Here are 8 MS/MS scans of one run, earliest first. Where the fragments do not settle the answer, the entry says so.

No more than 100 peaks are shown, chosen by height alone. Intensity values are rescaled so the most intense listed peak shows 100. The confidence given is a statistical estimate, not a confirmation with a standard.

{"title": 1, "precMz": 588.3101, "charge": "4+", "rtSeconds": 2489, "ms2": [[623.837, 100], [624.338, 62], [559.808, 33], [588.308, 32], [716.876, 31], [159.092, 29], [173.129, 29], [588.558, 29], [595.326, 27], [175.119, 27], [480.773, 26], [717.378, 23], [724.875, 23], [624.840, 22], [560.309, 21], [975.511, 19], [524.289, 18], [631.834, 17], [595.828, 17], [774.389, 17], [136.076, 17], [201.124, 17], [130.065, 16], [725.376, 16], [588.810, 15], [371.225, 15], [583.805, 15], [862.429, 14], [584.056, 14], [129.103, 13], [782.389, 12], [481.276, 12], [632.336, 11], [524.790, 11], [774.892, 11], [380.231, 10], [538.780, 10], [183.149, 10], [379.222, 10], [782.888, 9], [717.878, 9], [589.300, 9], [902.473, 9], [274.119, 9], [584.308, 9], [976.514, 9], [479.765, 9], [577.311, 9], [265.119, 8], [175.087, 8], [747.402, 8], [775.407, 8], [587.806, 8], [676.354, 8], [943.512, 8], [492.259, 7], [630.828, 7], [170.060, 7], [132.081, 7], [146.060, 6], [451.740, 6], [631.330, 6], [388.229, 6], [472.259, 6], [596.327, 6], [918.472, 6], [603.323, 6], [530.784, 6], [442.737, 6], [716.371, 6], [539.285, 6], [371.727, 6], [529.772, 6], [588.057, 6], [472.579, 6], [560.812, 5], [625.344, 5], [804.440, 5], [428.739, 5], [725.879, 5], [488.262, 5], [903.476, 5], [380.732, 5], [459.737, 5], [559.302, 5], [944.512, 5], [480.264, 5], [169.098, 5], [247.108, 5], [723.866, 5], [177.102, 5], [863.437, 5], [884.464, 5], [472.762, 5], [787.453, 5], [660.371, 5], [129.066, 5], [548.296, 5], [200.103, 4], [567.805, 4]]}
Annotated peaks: 175.119 (y1 +R), 480.773 (y8²⁺), 524.289 (y9²⁺ +S), 559.808 (y10²⁺ +A), 595.326 (y11²⁺ +A), 623.837 (y12²⁺ +G), 724.875 (y13²⁺ +W(ox)), 782.389 (y14²⁺ +D), 577.311 (b4), 787.453 (b6 +PI), 902.473 (b7 +D), 451.740 (b7²⁺), 548.296 (y4-NH3), 676.354 (y5-NH3), 943.512 (y8-NH3), 472.259 (y8-NH3²⁺), 559.302 (b4-H2O), 884.464 (b7-H2O), 442.737 (b7-H2O²⁺), 265.119 (a2), 583.805 (p-H2O⁴⁺), 584.056 (p-NH3⁴⁺), 588.308 (p⁴⁺), 129.066 (GA internal), 169.098 (PA internal), 200.103 (GAA internal), 136.076 (imm. Y), 159.092 (imm. W), 472.762 (y8-NH3²⁺ iso1), 481.276 (y8²⁺ iso1), 524.790 (y9²⁺ iso1), 560.309 (y10²⁺ iso1), 560.812 (y10²⁺ iso2), 584.308 (p-NH3⁴⁺ iso1), 588.558 (p⁴⁺ iso1), 588.810 (p⁴⁺ iso2), 595.828 (y11²⁺ iso1), 596.327 (y11²⁺ iso2), 624.338 (y12²⁺ iso1), 624.840 (y12²⁺ iso2), 625.344 (y12²⁺ iso3), 725.376 (y13²⁺ iso1), 725.879 (y13²⁺ iso2), 782.888 (y14²⁺ iso1), 903.476 (b7 iso1), 944.512 (y8-NH3 iso1)
Top hit: EYRKPIDW(ox)GAASPAVQSFRR (more likely than not, 65%); alternatively none of these (less likely, 35%)

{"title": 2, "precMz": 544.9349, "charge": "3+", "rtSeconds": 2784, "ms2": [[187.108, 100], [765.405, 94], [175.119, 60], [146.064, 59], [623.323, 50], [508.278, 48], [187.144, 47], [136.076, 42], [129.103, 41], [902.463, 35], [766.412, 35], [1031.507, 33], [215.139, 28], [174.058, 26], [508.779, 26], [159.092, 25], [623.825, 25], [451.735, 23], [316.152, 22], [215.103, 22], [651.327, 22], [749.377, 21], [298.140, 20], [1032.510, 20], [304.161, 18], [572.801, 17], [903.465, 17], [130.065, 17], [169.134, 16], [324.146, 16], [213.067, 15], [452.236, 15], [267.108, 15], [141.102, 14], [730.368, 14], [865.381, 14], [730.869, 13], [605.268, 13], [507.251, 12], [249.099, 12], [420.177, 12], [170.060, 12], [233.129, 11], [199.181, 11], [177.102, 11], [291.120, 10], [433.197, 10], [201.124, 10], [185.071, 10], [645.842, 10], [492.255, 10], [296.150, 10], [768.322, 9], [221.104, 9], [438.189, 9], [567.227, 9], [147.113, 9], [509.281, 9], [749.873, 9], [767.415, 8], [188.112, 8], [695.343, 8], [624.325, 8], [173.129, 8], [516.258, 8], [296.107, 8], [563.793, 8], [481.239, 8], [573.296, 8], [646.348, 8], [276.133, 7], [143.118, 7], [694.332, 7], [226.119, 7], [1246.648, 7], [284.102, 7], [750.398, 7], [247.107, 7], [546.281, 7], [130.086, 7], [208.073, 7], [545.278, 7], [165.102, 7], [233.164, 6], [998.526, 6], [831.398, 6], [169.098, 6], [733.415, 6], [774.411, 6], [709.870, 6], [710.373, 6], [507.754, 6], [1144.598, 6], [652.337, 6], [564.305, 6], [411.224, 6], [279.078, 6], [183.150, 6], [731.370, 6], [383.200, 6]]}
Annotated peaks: no assignments
Top hit: none found

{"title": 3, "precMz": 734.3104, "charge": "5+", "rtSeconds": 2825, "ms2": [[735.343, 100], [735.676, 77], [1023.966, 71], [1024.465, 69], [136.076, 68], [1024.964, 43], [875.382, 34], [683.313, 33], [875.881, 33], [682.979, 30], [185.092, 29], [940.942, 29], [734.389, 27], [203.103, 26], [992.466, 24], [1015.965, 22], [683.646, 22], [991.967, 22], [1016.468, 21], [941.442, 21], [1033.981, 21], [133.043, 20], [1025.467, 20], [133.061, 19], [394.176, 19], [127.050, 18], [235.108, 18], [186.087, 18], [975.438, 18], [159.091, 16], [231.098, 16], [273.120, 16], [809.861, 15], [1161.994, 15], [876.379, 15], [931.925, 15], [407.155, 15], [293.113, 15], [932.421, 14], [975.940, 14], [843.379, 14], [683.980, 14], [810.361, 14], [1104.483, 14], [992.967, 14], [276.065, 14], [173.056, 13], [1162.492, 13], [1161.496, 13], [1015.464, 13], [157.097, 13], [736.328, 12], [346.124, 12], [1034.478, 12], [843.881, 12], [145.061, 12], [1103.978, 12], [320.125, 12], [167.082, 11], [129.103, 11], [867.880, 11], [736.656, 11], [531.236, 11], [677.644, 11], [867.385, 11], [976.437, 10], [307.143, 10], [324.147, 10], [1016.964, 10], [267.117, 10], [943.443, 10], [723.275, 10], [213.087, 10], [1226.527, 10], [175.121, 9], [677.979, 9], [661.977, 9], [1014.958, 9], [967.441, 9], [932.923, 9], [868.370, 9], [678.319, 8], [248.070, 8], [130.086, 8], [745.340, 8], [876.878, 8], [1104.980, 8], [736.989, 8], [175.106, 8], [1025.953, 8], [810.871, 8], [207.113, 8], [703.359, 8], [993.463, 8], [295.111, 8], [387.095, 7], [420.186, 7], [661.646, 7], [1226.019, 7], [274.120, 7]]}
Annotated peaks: 307.143 (y2 +C(cam)K), 394.176 (y3 +S), 531.236 (y4 +H), 745.340 (y11²⁺), 809.861 (y12²⁺ +E), 875.382 (y13²⁺ +M), 931.925 (y14²⁺ +I), 975.438 (y15²⁺ +S), 1023.966 (y16²⁺ +P), 682.979 (y16³⁺), 1103.978 (y17²⁺ +C(cam)), 736.328 (y17³⁺), 1161.496 (y18²⁺ +D), 1226.019 (y19²⁺ +E), 173.056 (b2 +GD), 320.125 (b3 +F), 407.155 (b4 +S), 723.275 (b7 +GQM), 129.103 (y1-H2O), 130.086 (y1-NH3), 843.379 (y13-CH4SO²⁺), 943.443 (y15-CH4SO²⁺), 991.967 (y16-CH4SO²⁺), 1014.958 (y16-H2O²⁺), 145.061 (a2), 157.097 (PS-CO internal), 167.082 (PS-H2O internal), 185.092 (PS internal), 186.087 (GQ internal), 203.103 (TT internal), 207.113 (FS-CO internal), 213.087 (ET-H2O internal), 231.098 (ET internal), 235.108 (FS internal), 248.070 (SC(cam) internal), 267.117 (MY-CO internal), 273.120 (SGQ internal), 276.065 (DC(cam) internal), 293.113 (YE internal), 295.111 (MY internal), 346.124 (TED internal), 420.186 (FSGQ internal), 133.043 (imm. C(cam)), 136.076 (imm. Y), 683.313 (y16³⁺ iso1), 683.646 (y16³⁺ iso2), 683.980 (y16³⁺ iso3), 736.656 (y17³⁺ iso1), 736.989 (y17³⁺ iso2), 810.361 (y12²⁺ iso1), 843.881 (y13-CH4SO²⁺ iso1), 875.881 (y13²⁺ iso1), 876.379 (y13²⁺ iso2), 876.878 (y13²⁺ iso3), 932.421 (y14²⁺ iso1), 932.923 (y14²⁺ iso2), 975.940 (y15²⁺ iso1), 976.437 (y15²⁺ iso2), 992.466 (y16-CH4SO²⁺ iso1), 992.967 (y16-CH4SO²⁺ iso2), 993.463 (y16-CH4SO²⁺ iso3), 1015.464 (y16-H2O²⁺ iso1), 1015.965 (y16-H2O²⁺ iso2), 1016.468 (y16-H2O²⁺ iso3), 1024.465 (y16²⁺ iso1), 1024.964 (y16²⁺ iso2), 1025.467 (y16²⁺ iso3), 1104.483 (y17²⁺ iso1), 1104.980 (y17²⁺ iso2), 1161.994 (y18²⁺ iso1), 1162.492 (y18²⁺ iso2), 1226.527 (y19²⁺ iso1)
Top hit: GDFSGQMYETTEDC(cam)PSIMEQ(deam)FHM(ox)REIHSC(cam)K (highly likely, 85%); alternatively GDFSGQMYETTEDC(cam)PSIMEQ(deam)FH(ox)MREIHSC(cam)K (less likely, 10%)
Same sequence; the site is what is uncertain.
Formula: C152H227N41O55S5 | Mass error: +8.9 ppm | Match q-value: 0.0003

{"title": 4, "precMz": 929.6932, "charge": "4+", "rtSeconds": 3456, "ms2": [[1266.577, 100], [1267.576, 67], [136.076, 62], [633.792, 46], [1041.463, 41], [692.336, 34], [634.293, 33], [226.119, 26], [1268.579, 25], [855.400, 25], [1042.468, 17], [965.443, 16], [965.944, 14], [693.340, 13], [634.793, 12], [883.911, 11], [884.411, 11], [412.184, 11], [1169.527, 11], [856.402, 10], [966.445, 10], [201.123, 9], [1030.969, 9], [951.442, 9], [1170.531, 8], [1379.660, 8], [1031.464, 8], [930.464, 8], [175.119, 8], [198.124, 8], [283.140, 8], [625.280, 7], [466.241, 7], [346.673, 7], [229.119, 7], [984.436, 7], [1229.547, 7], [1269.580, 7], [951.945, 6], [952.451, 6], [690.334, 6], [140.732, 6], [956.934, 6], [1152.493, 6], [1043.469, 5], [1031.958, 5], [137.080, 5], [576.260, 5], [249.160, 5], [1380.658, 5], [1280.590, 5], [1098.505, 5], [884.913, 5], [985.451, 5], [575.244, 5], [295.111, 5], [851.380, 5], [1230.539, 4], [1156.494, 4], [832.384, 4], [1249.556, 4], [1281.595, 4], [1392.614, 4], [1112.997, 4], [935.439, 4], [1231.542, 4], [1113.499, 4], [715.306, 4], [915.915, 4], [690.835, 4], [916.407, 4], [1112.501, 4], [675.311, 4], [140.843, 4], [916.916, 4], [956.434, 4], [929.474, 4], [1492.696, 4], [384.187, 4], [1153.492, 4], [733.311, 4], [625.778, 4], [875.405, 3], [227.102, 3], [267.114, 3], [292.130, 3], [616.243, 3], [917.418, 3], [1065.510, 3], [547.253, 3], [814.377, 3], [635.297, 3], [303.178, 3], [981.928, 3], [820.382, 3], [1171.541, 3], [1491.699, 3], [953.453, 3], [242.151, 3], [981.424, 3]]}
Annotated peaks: 175.119 (y1 +R), 303.178 (y2 +Q), 466.241 (y3 +Y), 692.336 (y5 +PE), 346.673 (y5²⁺), 855.400 (y6 +Y), 984.436 (y7 +E), 1041.463 (y8 +G), 1169.527 (y9 +Q), 1266.577 (y10 +P), 633.792 (y10²⁺), 1379.660 (y11 +L), 690.334 (y11²⁺), 229.119 (b2 +VE), 733.311 (b7), 832.384 (b8 +V), 1280.590 (b11 +YER), 1491.699 (b13 +PN), 883.911 (b16²⁺ +FAG), 965.443 (b17²⁺ +Y), 1030.969 (b18²⁺ +M), 1112.501 (b19²⁺ +Y), 675.311 (y5-NH3), 1152.493 (y9-NH3), 576.260 (y9-H2O²⁺), 1249.556 (y10-NH3), 625.280 (y10-NH3²⁺), 715.306 (b7-H2O), 814.377 (b8-H2O), 875.405 (b16-NH3²⁺), 956.434 (b17-H2O²⁺), 956.934 (b17-NH3²⁺), 201.123 (a2), 198.124 (PQ-CO internal), 226.119 (PQ internal), 227.102 (PE internal), 267.114 (YM-CO internal), 283.140 (PQG internal), 292.130 (YQ internal), 295.111 (YM internal), 412.184 (PQGE internal), 575.244 (PQGEY internal), 136.076 (imm. Y), 137.080 (imm. Y iso1), 625.778 (y10-NH3²⁺ iso1), 634.293 (y10²⁺ iso1), 634.793 (y10²⁺ iso2), 635.297 (y10²⁺ iso3), 690.835 (y11²⁺ iso1), 693.340 (y5 iso1), 856.402 (y6 iso1), 884.411 (b16²⁺ iso1), 884.913 (b16²⁺ iso2), 965.944 (b17²⁺ iso1), 966.445 (b17²⁺ iso2), 1031.464 (b18²⁺ iso1), 1031.958 (b18²⁺ iso2), 1042.468 (y8 iso1), 1043.469 (y8 iso2), 1112.997 (b19²⁺ iso1), 1113.499 (b19²⁺ iso2), 1153.492 (y9-NH3 iso1), 1170.531 (y9 iso1), 1171.541 (y9 iso2), 1267.576 (y10 iso1), 1268.579 (y10 iso2), 1269.580 (y10 iso3), 1281.595 (b11 iso1), 1380.658 (y11 iso1), 1492.696 (b13 iso1)
Top hit: VEGGTW(diox)AVYERPNFAGYMYILPQGEYPEYQR (highly likely, 85%); alternatively none of these (less likely, 15%)
Formula: C171H239N41O51S | Mass error: +9.3 ppm | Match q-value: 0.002

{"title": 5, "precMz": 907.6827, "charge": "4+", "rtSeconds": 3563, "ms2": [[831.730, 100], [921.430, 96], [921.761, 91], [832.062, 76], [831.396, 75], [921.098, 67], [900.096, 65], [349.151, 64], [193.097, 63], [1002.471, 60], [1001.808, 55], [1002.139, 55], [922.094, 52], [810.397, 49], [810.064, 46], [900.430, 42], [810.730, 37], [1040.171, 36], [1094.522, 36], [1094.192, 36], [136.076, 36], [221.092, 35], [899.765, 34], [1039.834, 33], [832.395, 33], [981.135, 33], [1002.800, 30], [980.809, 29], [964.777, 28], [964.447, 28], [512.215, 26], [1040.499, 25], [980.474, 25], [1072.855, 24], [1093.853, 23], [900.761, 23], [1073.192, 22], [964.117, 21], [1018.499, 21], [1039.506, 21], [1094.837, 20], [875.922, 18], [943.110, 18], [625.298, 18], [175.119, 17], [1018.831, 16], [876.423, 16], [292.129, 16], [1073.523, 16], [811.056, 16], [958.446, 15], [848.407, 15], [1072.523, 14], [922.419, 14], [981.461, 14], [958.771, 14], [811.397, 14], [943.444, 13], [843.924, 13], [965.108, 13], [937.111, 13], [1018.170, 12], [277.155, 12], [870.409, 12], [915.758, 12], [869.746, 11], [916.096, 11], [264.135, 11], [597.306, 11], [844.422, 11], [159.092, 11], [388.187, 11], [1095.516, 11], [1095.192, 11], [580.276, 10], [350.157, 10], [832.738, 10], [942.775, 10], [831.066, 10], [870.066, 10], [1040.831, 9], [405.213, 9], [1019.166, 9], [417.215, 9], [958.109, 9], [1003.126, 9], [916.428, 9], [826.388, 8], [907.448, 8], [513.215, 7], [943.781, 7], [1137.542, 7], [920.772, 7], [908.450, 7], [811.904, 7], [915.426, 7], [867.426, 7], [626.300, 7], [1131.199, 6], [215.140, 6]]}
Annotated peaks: 175.119 (y1 +R), 875.922 (y14²⁺), 831.396 (y19³⁺), 869.746 (y20³⁺ +D), 921.098 (y22³⁺ +PG), 964.117 (y23³⁺ +E), 1001.808 (y24³⁺ +L), 1039.506 (y25³⁺ +L), 1093.853 (y26³⁺ +Y), 221.092 (b2 +GY), 349.151 (b3 +Q), 512.215 (b4 +Y), 625.298 (b5 +L), 867.426 (b7 +LE), 843.924 (y14-CH4SO²⁺), 193.097 (a2), 597.306 (a5), 264.135 (YQ-CO internal), 277.155 (YL internal), 292.129 (YQ internal), 405.213 (QYL internal), 136.076 (imm. Y), 159.092 (imm. W), 350.157 (b3 iso1), 513.215 (b4 iso1), 626.300 (b5 iso1), 831.730 (y19³⁺ iso1), 832.062 (y19³⁺ iso2), 832.395 (y19³⁺ iso3), 844.422 (y14-CH4SO²⁺ iso1), 876.423 (y14²⁺ iso1), 921.430 (y22³⁺ iso1), 921.761 (y22³⁺ iso2), 922.094 (y22³⁺ iso3), 964.447 (y23³⁺ iso1), 964.777 (y23³⁺ iso2), 965.108 (y23³⁺ iso3), 1002.139 (y24³⁺ iso1), 1002.471 (y24³⁺ iso2), 1002.800 (y24³⁺ iso3), 1039.834 (y25³⁺ iso1), 1040.171 (y25³⁺ iso2), 1040.499 (y25³⁺ iso3), 1094.192 (y26³⁺ iso1), 1094.522 (y26³⁺ iso2)
Top hit: GYQYLLEPGDFRHWN(deam)EWGAFQPQ(deam)M(ox)QSLRR (more likely than not, 70%); alternatively GYQYLLEPGDFRHWN(deam)EWGAFQPQM(ox)Q(deam)SLRR (less likely, 15%); alternatively GYQYLLEPGDFRHWN(deam)EWGAFQ(deam)PQM(ox)QSLRR (less likely, 5%)
Same sequence; the site is what is uncertain.

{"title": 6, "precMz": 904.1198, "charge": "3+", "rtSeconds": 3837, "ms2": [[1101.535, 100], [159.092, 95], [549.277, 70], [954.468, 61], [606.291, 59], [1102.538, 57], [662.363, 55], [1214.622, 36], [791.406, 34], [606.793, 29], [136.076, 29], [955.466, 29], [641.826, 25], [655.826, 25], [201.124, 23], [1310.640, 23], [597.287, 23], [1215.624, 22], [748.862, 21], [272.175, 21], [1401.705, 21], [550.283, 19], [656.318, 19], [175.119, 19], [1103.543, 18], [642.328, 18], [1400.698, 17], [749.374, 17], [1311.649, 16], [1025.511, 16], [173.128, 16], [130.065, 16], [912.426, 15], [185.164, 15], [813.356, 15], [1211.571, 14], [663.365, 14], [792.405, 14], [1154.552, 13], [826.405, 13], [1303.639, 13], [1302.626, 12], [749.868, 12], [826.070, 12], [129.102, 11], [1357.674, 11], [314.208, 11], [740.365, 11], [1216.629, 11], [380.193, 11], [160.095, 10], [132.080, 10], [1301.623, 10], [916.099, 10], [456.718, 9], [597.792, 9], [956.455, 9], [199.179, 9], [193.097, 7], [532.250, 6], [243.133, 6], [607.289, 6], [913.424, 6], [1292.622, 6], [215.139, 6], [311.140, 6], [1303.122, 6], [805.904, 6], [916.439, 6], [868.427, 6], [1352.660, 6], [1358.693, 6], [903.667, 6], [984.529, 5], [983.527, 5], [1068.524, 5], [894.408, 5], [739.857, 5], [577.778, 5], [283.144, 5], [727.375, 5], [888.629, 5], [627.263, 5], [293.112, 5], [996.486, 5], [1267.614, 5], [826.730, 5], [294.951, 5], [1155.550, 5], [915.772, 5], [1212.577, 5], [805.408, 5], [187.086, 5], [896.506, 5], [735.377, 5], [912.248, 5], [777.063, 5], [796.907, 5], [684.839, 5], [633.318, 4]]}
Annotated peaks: 175.119 (y1 +R), 549.277 (y4 +PNY), 662.363 (y5 +L), 791.406 (y6 +E), 954.468 (y7 +Y), 1101.535 (y8 +F), 1214.622 (y9 +I), 1400.698 (y10 +W), 243.133 (b2 +EI), 380.193 (b3 +H), 627.263 (b5 +SC(cam)), 813.356 (b6 +K(cm)), 912.426 (b7 +V), 456.718 (b7²⁺), 1025.511 (b8 +L), 1154.552 (b9 +E), 577.778 (b9²⁺), 1211.571 (b10 +G), 606.291 (b10²⁺), 1310.640 (b11 +V), 655.826 (b11²⁺), 748.862 (b12²⁺ +W), 805.408 (b13²⁺ +I), 532.250 (y4-NH3), 894.408 (b7-H2O), 597.287 (b10-H2O²⁺), 1292.622 (b11-H2O), 739.857 (b12-H2O²⁺), 215.139 (a2), 283.144 (FY-CO internal), 293.112 (YE internal), 311.140 (FY internal), 136.076 (imm. Y), 159.092 (imm. W), 160.095 (imm. W iso1), 550.283 (y4 iso1), 597.792 (b10-H2O²⁺ iso1), 606.793 (b10²⁺ iso1), 607.289 (b10²⁺ iso2), 663.365 (y5 iso1), 792.405 (y6 iso1), 805.904 (b13²⁺ iso1), 913.424 (b7 iso1), 955.466 (y7 iso1), 1102.538 (y8 iso1), 1103.543 (y8 iso2), 1155.550 (b9 iso1), 1212.577 (b10 iso1), 1215.624 (y9 iso1), 1216.629 (y9 iso2), 1311.649 (b11 iso1), 1401.705 (y10 iso1)
Top hit: EIHSC(cam)K(cm)VLEGVWIFYELPNYR (more likely than not, 75%); alternatively none of these (less likely, 25%)

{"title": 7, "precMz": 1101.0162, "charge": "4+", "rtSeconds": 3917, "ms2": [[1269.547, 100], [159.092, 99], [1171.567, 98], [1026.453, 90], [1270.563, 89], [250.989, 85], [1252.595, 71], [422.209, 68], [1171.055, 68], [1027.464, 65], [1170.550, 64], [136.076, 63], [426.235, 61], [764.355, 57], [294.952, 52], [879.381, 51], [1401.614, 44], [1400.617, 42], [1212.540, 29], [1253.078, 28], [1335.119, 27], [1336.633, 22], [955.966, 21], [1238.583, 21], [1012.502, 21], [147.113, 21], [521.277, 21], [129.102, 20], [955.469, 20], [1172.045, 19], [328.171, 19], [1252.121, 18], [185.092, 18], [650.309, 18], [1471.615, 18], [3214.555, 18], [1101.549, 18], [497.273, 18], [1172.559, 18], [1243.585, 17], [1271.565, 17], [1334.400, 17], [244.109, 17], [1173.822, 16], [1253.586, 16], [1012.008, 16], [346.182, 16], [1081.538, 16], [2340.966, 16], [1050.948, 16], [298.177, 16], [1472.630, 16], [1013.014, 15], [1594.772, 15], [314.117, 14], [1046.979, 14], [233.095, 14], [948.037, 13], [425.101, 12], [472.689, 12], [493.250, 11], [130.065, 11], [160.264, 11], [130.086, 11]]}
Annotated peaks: 147.113 (y1 +K), 422.209 (y4 +GSM), 521.277 (y5 +V), 650.309 (y6 +E), 764.355 (y7 +N), 879.381 (y8 +N(deam)), 1026.453 (y9 +F), 1212.540 (y10 +W), 1269.547 (y11 +G), 1400.617 (y12 +M), 1471.615 (y13 +A), 233.095 (b2 +MT), 346.182 (b3 +I), 493.250 (b4 +F), 1594.772 (b13), 955.469 (b15²⁺ +WE), 1012.008 (b16²⁺ +I), 1170.550 (b19²⁺ +SDD), 129.102 (y1-H2O), 130.086 (y1-NH3), 328.171 (b3-H2O), 1243.585 (b20-NH3²⁺), 1335.119 (b22-H2O²⁺), 185.092 (PS internal), 244.109 (GW internal), 298.177 (PSL internal), 426.235 (PSLQ internal), 497.273 (PSLQA internal), 136.076 (imm. Y), 159.092 (imm. W), 955.966 (b15²⁺ iso1), 1012.502 (b16²⁺ iso1), 1027.464 (y9 iso1), 1171.055 (b19²⁺ iso1), 1171.567 (b19²⁺ iso2), 1401.614 (y12 iso1), 1472.630 (y13 iso1)
Top hit: MTIFEKENFIGRQWEISDDYPSLQAMGWFN(deam)NEVGSMK selected as M+2 (more likely than not, 80%); alternatively MTIFEKENFIGRQWEISDDYPSLQAMGWFNN(deam)EVGSMK selected as M+2 (less likely, 10%)

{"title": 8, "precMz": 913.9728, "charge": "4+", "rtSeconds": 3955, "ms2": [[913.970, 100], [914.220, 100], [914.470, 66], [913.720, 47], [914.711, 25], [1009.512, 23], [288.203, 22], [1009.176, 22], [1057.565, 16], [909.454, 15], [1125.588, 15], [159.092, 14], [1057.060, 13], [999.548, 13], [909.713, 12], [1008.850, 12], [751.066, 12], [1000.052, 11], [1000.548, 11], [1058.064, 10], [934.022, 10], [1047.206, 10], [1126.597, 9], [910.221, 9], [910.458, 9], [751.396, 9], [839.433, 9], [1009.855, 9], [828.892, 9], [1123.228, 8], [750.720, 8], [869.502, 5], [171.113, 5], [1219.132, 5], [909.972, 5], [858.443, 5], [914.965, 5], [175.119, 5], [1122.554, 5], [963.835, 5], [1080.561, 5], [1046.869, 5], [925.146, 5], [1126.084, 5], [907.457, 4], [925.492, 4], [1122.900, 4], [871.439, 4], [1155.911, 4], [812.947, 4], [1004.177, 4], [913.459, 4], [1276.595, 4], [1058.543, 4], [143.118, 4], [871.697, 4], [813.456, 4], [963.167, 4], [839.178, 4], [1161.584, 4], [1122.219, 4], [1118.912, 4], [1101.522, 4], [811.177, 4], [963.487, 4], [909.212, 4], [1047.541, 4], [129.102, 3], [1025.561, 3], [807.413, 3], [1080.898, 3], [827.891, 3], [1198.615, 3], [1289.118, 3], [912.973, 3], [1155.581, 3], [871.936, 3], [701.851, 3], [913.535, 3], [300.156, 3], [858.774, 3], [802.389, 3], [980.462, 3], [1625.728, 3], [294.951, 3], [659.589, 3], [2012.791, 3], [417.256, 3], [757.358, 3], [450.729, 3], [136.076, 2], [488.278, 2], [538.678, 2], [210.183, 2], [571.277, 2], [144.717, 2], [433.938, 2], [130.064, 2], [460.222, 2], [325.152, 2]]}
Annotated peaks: 175.119 (y1 +R), 288.203 (y2 +L), 488.278 (y4 +AE), 869.502 (y16²⁺), 934.022 (y17²⁺ +E), 999.548 (y18²⁺ +M), 1057.060 (y19²⁺ +D), 1125.588 (y20²⁺ +H), 750.720 (y20³⁺), 858.443 (y22³⁺ +HW), 963.167 (y25³⁺ +DAK), 1008.850 (y26³⁺ +H), 171.113 (b2 +GL), 300.156 (b3 +E), 701.851 (b12²⁺), 827.891 (b14²⁺ +HD), 757.358 (b19³⁺), 1122.219 (b30³⁺), 1025.561 (y9-NH3), 1198.615 (b11-H2O), 143.118 (a2), 909.212 (p-H2O⁴⁺), 909.454 (p-NH3⁴⁺), 913.720 (p⁴⁺), 159.092 (imm. W), 858.774 (y22³⁺ iso1), 913.970 (p⁴⁺ iso1), 914.220 (p⁴⁺ iso2), 914.470 (p⁴⁺ iso3), 1000.052 (y18²⁺ iso1), 1000.548 (y18²⁺ iso2), 1009.176 (y26³⁺ iso1), 1009.512 (y26³⁺ iso2), 1009.855 (y26³⁺ iso3), 1057.565 (y19²⁺ iso1), 1058.064 (y19²⁺ iso2), 1122.554 (b30³⁺ iso1), 1126.084 (y20²⁺ iso1)
Top hit: GLENTLHDAKHWHDMELQNLGAVVGRLEAELR selected as M+1 (highly likely, 90%)
Formula: C158H251N49O49S | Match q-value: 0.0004

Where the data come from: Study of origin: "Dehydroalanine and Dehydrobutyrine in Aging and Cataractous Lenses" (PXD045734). Species: Homo sapiens. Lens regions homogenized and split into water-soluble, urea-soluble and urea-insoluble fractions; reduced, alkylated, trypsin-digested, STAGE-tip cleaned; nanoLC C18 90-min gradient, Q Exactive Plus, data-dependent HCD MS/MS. Conditions of this sample: material: lens fiber cells; extract: urea-soluble fraction; lens region: inner nucleus. The enzyme used for digestion was trypsin. Fragmentation method: HCD.